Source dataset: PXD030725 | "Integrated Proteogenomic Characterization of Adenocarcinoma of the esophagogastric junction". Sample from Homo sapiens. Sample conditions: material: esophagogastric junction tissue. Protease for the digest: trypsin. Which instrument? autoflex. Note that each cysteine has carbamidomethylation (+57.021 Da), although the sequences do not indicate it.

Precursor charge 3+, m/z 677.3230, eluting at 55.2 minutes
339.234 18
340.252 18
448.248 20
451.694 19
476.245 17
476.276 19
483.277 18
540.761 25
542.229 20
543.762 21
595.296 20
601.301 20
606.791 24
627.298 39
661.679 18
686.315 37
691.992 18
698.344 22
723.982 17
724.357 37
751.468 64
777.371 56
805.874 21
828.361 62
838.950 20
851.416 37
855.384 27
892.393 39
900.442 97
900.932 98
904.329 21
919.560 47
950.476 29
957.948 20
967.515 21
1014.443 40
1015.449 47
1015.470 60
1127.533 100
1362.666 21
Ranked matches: {"TEPGFHWVIADGEDTTVR": "fairly high"}
Molecular formula: C90H132N24O30
Precursor mass error: -3.4 ppm
Bonds covered: 6 of 17
Protein: Deoxyribonuclease-1-like 1 (DNASE1L1, P49184)
Position in protein: 202-219
Measured neutral mass: 2028.947 Da
Residues the ladder does not order: T1-E2, P3-W7, V8-A10, G12-D14, T16-R18
Peak identities: 900.442 y16²⁺, 828.361 b15²⁺, 777.371 y7, 627.298 b11²⁺, 892.393 y8, 724.357 PGFHWV internal, 855.384 b7, 476.276 y4